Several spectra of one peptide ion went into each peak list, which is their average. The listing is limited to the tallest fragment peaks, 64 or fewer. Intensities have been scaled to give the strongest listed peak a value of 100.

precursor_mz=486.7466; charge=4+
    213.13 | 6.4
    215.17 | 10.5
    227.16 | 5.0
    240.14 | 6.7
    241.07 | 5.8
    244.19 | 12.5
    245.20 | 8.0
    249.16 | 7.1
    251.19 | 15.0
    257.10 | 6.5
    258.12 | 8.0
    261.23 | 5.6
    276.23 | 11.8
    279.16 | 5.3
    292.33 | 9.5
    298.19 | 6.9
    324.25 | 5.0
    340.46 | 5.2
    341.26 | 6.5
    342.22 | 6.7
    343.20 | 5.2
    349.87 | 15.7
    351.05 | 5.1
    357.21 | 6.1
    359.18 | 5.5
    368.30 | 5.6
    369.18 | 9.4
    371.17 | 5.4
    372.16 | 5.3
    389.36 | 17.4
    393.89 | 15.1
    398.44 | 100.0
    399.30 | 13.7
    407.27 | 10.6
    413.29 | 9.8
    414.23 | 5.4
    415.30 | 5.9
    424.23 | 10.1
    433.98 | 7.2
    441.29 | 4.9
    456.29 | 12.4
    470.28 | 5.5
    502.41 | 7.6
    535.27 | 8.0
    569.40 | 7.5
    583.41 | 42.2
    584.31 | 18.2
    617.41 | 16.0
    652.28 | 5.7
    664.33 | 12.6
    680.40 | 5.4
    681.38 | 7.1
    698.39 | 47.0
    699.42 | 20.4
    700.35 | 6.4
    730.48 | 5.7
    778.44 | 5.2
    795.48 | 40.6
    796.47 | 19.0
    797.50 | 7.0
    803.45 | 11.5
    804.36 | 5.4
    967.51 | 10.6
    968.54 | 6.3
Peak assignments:
ion	m/z
a2	251.19
y2-18	258.12
b2-18	261.23
y2	276.23
b2	279.16
y5^2	292.33
y6^2	349.87
y7^2	398.44
b3	407.27
y3	413.29
y8^2	433.98
b4	535.27
y5	583.41
y5+i	584.31
b5	664.33
y6-18	680.40
y6	698.39
y6+i	699.42
y7-17	778.44
y7	795.48
y7+i	796.47
y9	967.51
y9+i	968.54
Top candidate: MFQQEVTITAPN[Deamidated]GLHTR, firm
Calculated mass: 1942.9571 Da
Explained intensity: 58%
Cleavages seen: 11 of 16
Order not fixed by the main ion series: M1-F2, V6-I8, G13-L14, T16-R17

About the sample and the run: Sample: Escherichia coli. MS/MS fragmentation: HCD. Fragment m/z values are accurate only to about 0.5.